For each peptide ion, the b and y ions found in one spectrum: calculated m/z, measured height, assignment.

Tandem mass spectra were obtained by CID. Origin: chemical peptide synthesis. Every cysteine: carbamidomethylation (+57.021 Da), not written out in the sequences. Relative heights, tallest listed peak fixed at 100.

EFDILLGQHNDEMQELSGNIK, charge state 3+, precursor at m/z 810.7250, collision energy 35
260.197 3 y2
277.118 2 b2
316.192 2 y6++
374.240 6 y3
392.145 5 b3
431.261 16 y4
505.229 7 b4
510.263 6 y9++
518.293 37 y5
527.272 5 b9++
584.293 5 b10++
618.313 11 b5
631.377 29 y6
632.298 20 y11++
641.807 6 b11++
689.319 17 y12++
706.328 16 b12++
731.397 24 b6
757.849 24 y13++
760.420 46 y7
771.848 17 b13++
788.419 14 b7
821.878 4 y14++
835.878 22 b14++
850.389 100 y15++
888.479 23 y8
900.399 18 b15++
906.931 58 y16++
916.477 5 b8
956.941 33 b16++
963.473 62 y17++
1000.457 27 b17++
1019.519 17 y9
1020.015 17 y18++
1028.968 17 b18++
1053.536 3 b9
1077.528 31 y19++
1085.989 5 b19++
1142.531 26 b20++
1148.562 6 y10
1151.063 5 y20++
1167.579 3 b10
1263.589 2 y11
1282.606 1 b11
1377.631 3 y12
1411.649 3 b12
1514.690 1 y13
1542.689 2 b13
1670.748 1 b14

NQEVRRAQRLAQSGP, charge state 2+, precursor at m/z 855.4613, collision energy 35
243.109 1 b2
260.124 1 y3
372.151 5 b3
388.183 2 y4
459.220 2 y5
464.254 1 y9++
471.220 1 b4
542.305 4 y10++
569.813 4 b9++
572.304 4 y6
620.355 10 y11++
626.355 6 b10++
627.321 19 b5
661.874 28 b11++
669.889 58 y12++
725.903 28 b12++
728.405 9 y7
734.411 20 y13++
769.419 8 b13++
783.422 6 b6
797.930 100 b14++
798.440 100 y14++
927.501 22 y9
982.518 6 b8
1083.602 19 y10
1138.619 1 b9
1239.703 1 y11
1251.703 1 b10
1322.740 1 b11

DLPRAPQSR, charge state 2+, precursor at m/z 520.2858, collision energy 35
175.119 1 y1
229.118 1 b2
244.135 1 y4++
262.151 1 y2
277.158 1 b5++
326.171 1 b3
357.704 1 y6++
389.714 1 b7++
390.210 1 y3
406.230 10 y7++
433.230 1 b8++
462.772 100 y8++
482.272 1 b4
487.262 3 y4
553.309 1 b5
558.299 3 y5
650.362 1 b6
714.401 1 y6
778.421 1 b7
811.453 1 y7
865.453 1 b8

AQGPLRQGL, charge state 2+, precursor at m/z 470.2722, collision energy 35
132.102 1 y1
189.123 4 y2
200.103 29 b2
237.145 1 y4++
257.124 7 b3
293.687 1 y5++
312.185 1 b6++
317.182 5 y3
342.214 7 y6++
354.177 2 b4
370.724 27 y7++
376.214 3 b7++
404.725 19 b8++
434.754 9 y8++
473.283 1 y4
586.367 2 y5
623.362 12 b6
683.420 18 y6
740.441 100 y7
751.421 5 b7
808.442 2 b8
868.500 1 y8

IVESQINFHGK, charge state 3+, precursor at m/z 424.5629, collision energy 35
147.113 1 y1
171.100 1 y3++
204.134 1 y2
213.160 9 b2
244.634 1 y4++
301.656 1 y5++
341.193 1 y3
342.202 1 b3
358.198 1 y6++
429.234 1 b4
465.743 4 y8++
488.262 1 y4
530.265 100 y9++
557.293 1 b5
563.288 1 b10++
579.799 14 y10++
602.305 2 y5
670.377 1 b6
715.389 1 y6
784.420 1 b7
843.447 1 y7
930.479 1 y8
931.488 1 b8

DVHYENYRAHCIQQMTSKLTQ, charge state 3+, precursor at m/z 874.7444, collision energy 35
248.124 1 y2
258.116 3 b4++
339.195 1 y6++
352.162 21 b3
361.208 4 y3
461.190 7 b7++
489.303 9 y4
515.225 10 b4
539.241 9 b8++
576.335 17 y5
589.316 6 y10++
643.289 25 b10++
644.267 14 b5
669.331 11 y11++
677.383 31 y6
723.304 44 b11++
737.861 37 y12++
758.310 33 b6
773.379 40 y13++
779.846 42 b12++
808.423 59 y7
843.876 91 b13++
851.430 53 y14++
907.905 57 b14++
921.374 11 b7
932.961 19 y15++
936.482 13 y8
973.425 49 b15++
989.983 36 y16++
1023.949 24 b16++
1054.504 64 y17++
1064.541 13 y9
1067.465 36 b17++
1077.475 14 b8
1131.513 73 b18++
1136.036 100 y18++
1148.512 24 b9
1177.625 20 y10
1188.055 25 b19++
1204.565 23 y19++
1238.578 70 b20++
1254.100 8 y20++
1285.571 10 b10
1337.655 6 y11
1445.602 2 b11
1474.714 7 y12
1545.751 6 y13
1558.686 2 b12
1686.744 1 b13
1814.803 2 b14

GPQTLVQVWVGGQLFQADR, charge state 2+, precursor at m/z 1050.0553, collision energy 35
361.183 5 y3
384.188 1 b4
489.242 8 y4
496.251 1 y9++
497.272 5 b5
596.340 7 b6
636.310 19 y5
688.359 1 y12++
724.399 8 b7
749.394 19 y6
752.389 3 y13++
801.923 6 y14++
823.467 29 b8
858.465 2 y15++
877.453 8 y7
934.474 30 y8
973.018 1 y17++
991.496 100 y9
1009.547 24 b9
1090.564 50 y10
1108.615 34 b10
1165.636 13 b11
1222.658 5 b12
1276.643 78 y11
1350.716 9 b13
1375.712 25 y12
1463.801 11 b14
1503.770 32 y13
1602.839 20 y14
1610.869 5 b15
1715.923 3 y15
1738.927 7 b16
1809.965 4 b17
1816.970 1 y16
1924.992 4 b18

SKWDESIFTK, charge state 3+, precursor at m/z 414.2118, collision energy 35
147.113 4 y1
198.118 8 y3++
216.134 14 b2
248.160 6 y2
254.660 13 y4++
259.124 5 b4++
298.176 18 y5++
323.645 35 b5++
362.697 1 y6++
367.161 26 b6++
395.229 100 y3
402.214 27 b3
420.211 1 y7++
423.703 12 b7++
497.237 2 b8++
508.313 31 y4
513.251 14 y8++
517.241 9 b4
547.761 3 b9++
577.298 3 y9++
595.345 34 y5
646.283 14 b5
724.388 2 y6
733.315 15 b6
846.399 2 b7
993.468 1 b8

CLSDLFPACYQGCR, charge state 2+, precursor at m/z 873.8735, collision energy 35
274.122 2 b2
335.150 1 y2
361.154 3 b3
392.171 3 y3
457.684 3 y7++
476.181 5 b4
506.210 8 y8++
520.230 1 y4
579.745 2 y9++
589.265 8 b5
636.287 1 y10++
683.293 3 y5
736.333 34 b6
737.316 8 y12++
793.858 1 y13++
833.386 5 b7
843.324 17 y6
904.423 3 b8
914.361 3 y7
1011.414 100 y8
1064.454 5 b9
1158.482 35 y9
1227.517 3 b10
1271.566 4 y10
1355.576 4 b11
1386.593 4 y11
1473.625 4 y12
1572.628 3 b13
1586.709 1 y13

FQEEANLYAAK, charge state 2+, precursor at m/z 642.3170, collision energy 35
218.150 2 y2
276.134 28 b2
283.171 1 y5++
289.187 6 y3
340.192 1 y6++
405.177 9 b3
440.232 1 y8++
452.250 12 y4
504.753 1 y9++
534.219 6 b4
565.334 4 y5
568.783 5 y10++
605.257 4 b5
679.377 11 y6
719.299 10 b6
750.414 16 y7
832.384 4 b7
879.457 25 y8
995.447 3 b8
1008.500 100 y9
1066.484 2 b9
1136.558 1 y10
1137.521 3 b10

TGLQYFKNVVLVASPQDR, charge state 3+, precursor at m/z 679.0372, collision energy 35
258.132 1 y4++
272.160 2 b3
290.146 1 y2
301.648 1 y5++
337.167 1 y6++
386.701 2 y7++
400.219 4 b4
418.204 1 y3
443.243 5 y8++
515.257 34 y4
526.282 17 b9++
542.311 2 y10++
563.282 6 b5
575.816 19 b10++
599.333 3 y11++
602.289 76 y5
632.358 61 b11++
663.380 4 y12++
673.326 35 y6
710.351 10 b6
717.411 100 b13++
760.927 44 b14++
772.395 21 y7
809.454 3 b15++
818.446 3 y14++
838.446 4 b7
873.483 6 b16++
882.476 4 y15++
885.479 15 y8
930.996 2 b17++
939.018 1 y16++
952.489 2 b8
967.528 1 y17++
984.547 2 y9
1051.557 4 b9
1083.616 1 y10
1150.625 7 b10
1197.659 1 y11
1263.710 3 b11
1325.754 1 y12
1362.778 1 b12
1433.815 1 b13

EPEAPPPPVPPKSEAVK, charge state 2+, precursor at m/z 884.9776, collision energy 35
317.218 3 y3
356.145 1 b3
427.182 2 b4
428.250 1 y8++
446.261 1 y4
524.235 2 b5
526.311 1 y10++
533.293 1 y5
574.837 22 y11++
621.288 1 b6
623.364 12 y12++
661.388 1 y6
671.890 100 y13++
707.409 14 y14++
718.341 1 b7
726.872 1 b14++
758.441 1 y7
762.391 1 b15++
771.930 5 y15++
811.925 4 b16++
820.456 25 y16++
855.493 19 y8
914.462 4 b9
954.562 2 y9
1011.515 1 b10
1051.615 3 y10
1108.567 1 b11
1148.667 13 y11
1236.662 1 b12
1245.720 20 y12
1323.694 1 b13
1342.773 24 y13
1413.810 1 y14
1452.737 1 b14
1523.774 1 b15
1542.853 1 y15
1622.842 1 b16
1639.905 1 y16

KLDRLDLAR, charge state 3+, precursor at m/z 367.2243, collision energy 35
175.119 2 y1
179.110 1 b3++
180.124 1 y3++
237.637 1 y4++
242.186 1 b2
246.156 1 y2
257.161 1 b4++
294.179 1 y5++
357.213 1 b3
359.240 9 y3
371.216 1 b6++
372.230 7 y6++
429.743 31 y7++
463.277 1 b8++
474.267 2 y4
486.285 100 y8++
513.314 1 b4
587.351 1 y5
626.398 1 b5
741.425 1 b6
854.509 1 b7

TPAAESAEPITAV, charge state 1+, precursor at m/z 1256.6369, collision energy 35
403.255 1 y4
470.225 5 b5
500.308 16 y5
557.257 4 b6
628.294 8 b7
629.350 5 y6
700.388 2 y7
757.336 100 b8
787.420 3 y8
854.389 5 b9
916.462 2 y9
967.473 53 b10
987.499 4 y10
1058.536 2 y11
1068.521 40 b11
1139.558 94 b12
1155.589 1 y12